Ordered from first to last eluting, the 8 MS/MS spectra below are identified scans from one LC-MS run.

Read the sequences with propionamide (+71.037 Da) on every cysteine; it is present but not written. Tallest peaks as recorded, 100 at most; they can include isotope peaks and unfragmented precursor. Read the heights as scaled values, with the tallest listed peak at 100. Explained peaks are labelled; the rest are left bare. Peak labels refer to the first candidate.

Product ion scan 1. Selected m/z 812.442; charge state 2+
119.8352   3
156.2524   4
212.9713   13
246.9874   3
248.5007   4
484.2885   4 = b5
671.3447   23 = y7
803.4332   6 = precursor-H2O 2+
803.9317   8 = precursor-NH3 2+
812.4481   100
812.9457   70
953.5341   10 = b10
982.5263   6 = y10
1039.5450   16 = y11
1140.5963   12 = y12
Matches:
#1 KGQGLTGPTLPPGSSAR 90%
Modified residues: none
Formula: C69H118N22O23
Intensity explained: 30%
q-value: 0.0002

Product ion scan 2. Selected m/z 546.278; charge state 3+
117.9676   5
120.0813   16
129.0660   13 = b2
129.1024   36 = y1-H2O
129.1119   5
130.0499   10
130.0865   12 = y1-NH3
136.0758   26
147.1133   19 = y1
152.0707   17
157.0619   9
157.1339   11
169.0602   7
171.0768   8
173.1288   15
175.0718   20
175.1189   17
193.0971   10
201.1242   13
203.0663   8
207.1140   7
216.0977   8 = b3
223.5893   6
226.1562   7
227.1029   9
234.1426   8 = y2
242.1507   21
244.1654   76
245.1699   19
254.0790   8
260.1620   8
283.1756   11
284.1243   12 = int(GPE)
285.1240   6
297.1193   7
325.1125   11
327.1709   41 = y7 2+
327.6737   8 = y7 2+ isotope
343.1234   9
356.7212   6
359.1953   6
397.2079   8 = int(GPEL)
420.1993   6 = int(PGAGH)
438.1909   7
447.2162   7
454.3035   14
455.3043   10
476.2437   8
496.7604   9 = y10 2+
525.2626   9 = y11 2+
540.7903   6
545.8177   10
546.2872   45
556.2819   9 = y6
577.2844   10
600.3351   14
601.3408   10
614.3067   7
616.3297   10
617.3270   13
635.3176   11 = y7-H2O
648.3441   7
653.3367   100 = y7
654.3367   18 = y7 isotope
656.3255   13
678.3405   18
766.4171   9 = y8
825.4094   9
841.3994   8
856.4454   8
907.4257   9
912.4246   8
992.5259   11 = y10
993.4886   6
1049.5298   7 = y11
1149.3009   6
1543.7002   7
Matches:
#1 AGSISTAGPELPGAGHSK 90%
Modified residues: none
Formula: C69H113N21O25
Intensity explained: 34%
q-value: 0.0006

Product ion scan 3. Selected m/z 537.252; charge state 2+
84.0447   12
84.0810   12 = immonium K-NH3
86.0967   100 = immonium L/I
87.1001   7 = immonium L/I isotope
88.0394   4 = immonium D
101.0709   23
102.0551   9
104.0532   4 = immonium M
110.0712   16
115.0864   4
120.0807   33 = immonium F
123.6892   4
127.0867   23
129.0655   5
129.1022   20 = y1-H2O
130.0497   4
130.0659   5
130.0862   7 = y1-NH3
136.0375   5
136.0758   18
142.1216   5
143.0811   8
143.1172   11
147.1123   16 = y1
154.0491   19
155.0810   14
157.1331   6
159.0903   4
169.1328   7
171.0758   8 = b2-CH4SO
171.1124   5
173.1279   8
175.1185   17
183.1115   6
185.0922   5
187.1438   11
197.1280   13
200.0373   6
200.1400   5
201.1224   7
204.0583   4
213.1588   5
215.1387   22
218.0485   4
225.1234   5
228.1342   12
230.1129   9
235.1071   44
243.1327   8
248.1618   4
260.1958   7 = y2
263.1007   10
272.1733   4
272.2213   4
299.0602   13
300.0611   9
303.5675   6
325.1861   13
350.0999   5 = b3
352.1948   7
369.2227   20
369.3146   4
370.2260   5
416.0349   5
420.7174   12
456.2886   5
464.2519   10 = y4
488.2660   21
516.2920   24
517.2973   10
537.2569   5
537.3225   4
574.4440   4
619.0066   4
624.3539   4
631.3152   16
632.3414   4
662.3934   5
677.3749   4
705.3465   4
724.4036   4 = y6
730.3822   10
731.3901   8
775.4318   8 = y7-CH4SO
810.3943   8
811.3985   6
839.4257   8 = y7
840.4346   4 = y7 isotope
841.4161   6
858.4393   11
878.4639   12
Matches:
#1 SM[Oxidation]DFIGM[Oxidation]IK 98%
Modified residues: oxidation on M2 and oxidation on M7
Formula: C46H76N10O15S2
Intensity explained: 27%
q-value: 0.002
Likely interfering peptide: ITQVDFPPR [z=2] - y1 175.1185, b2 215.1387, y3 369.2227, y4 516.2920, y5 631.3152, y6 730.3822, y7 858.4393

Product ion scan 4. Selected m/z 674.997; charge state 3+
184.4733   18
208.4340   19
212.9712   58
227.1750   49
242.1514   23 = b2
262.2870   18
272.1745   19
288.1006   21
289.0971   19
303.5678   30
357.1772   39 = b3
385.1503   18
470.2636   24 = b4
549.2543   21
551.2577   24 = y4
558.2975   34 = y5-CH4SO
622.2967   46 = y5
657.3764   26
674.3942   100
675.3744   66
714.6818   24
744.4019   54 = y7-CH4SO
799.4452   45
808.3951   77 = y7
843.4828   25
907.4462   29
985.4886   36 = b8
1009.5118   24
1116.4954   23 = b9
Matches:
#1 LQDIINCNMVSVAQM[Oxidation]TR 99%
Modified residues: oxidation on M15
Formula: C82H143N25O28S3
Intensity explained: 38%
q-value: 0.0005

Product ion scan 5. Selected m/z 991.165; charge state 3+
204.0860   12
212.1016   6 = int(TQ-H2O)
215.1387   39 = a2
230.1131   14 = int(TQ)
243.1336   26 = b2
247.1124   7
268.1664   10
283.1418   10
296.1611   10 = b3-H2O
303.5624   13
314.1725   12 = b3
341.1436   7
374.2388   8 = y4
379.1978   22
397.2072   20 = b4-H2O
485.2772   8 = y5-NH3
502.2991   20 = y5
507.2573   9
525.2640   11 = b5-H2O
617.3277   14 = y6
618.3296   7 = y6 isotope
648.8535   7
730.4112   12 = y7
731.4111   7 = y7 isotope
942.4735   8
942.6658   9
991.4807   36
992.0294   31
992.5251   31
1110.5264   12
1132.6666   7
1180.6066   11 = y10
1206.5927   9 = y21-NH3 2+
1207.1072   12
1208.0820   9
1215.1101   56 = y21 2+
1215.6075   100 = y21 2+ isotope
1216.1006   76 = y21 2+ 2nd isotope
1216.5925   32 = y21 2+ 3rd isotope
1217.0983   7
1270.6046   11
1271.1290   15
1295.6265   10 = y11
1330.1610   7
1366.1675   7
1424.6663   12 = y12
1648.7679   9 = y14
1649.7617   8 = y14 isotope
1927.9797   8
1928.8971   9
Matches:
#1 EIATQPLTQDLLSHEDCYILDQGGLK 90%
Modified residues: only the fixed ones
Formula: C129H207N33O45S
Intensity explained: 63%
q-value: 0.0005

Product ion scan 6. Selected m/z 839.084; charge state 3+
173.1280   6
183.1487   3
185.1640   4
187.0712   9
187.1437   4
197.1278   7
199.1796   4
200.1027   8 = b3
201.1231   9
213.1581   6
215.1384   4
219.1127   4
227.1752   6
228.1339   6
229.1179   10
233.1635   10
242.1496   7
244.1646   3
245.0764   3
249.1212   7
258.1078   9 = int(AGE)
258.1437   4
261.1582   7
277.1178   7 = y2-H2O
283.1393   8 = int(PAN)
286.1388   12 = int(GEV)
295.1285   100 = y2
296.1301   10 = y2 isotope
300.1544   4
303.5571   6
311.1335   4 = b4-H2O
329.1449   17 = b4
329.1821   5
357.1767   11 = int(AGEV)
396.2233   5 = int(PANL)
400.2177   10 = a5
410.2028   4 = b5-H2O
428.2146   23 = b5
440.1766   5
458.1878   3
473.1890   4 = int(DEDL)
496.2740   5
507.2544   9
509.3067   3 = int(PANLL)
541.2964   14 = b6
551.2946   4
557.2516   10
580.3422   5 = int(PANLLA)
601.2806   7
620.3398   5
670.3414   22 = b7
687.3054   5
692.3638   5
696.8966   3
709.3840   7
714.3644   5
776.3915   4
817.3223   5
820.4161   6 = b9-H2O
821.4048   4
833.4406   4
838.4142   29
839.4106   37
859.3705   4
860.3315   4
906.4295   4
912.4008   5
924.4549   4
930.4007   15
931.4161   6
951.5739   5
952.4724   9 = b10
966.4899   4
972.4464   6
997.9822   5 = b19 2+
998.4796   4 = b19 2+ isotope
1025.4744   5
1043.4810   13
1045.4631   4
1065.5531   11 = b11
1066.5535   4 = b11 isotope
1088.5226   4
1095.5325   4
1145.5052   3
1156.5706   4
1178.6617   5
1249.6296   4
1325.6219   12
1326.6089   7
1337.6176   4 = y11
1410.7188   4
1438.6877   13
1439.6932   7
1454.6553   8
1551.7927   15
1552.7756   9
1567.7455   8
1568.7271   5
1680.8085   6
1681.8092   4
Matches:
#1 AAGEVIEPANLLAEEKDEDLLFE 90%
Modified residues: none
Formula: C111H175N25O41
Intensity explained: 40%
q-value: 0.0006

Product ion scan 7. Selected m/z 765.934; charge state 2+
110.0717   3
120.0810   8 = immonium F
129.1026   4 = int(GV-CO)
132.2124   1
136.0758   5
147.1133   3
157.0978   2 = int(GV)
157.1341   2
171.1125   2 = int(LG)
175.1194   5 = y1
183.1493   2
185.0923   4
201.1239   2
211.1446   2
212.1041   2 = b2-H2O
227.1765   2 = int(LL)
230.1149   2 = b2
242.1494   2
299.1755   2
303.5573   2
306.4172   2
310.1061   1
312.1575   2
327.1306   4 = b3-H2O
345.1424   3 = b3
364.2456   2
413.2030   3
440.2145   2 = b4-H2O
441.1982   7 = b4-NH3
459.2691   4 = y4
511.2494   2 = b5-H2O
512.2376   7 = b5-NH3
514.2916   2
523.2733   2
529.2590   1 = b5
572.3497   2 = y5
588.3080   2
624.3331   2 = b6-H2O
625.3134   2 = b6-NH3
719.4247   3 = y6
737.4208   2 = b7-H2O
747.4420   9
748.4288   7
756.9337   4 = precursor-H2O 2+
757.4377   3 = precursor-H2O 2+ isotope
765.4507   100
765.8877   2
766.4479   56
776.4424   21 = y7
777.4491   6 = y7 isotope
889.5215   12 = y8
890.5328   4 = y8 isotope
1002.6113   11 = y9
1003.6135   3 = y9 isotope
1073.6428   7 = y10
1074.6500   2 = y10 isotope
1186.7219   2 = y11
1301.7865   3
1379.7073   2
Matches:
#1 QTDLALLGFLGVQR 99%
Modified residues: none
Formula: C69H115N19O20
Intensity explained: 39%
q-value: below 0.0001

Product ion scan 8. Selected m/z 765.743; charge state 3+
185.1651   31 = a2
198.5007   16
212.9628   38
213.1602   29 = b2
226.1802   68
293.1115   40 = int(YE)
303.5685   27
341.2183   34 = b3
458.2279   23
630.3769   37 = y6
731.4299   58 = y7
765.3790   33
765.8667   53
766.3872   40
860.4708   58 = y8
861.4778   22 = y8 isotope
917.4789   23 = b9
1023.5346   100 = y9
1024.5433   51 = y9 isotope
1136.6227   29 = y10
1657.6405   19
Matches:
#1 VIQVDFTGGLEIYETIEAGLK 90%
Modified residues: none
Formula: C105H167N23O34
Intensity explained: 62%
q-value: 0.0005

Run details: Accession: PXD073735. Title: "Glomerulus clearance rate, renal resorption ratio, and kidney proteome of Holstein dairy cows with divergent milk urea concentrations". Biological source: Bos taurus. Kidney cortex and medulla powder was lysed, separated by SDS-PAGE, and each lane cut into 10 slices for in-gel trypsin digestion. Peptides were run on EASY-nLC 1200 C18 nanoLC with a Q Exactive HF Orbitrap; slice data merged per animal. The sample: strain: German Holstein; material: kidney cortex and medulla; medium: total mixed ration, 15% crude protein. Digestion: trypsin. The peptides were measured on Q Exactive HF.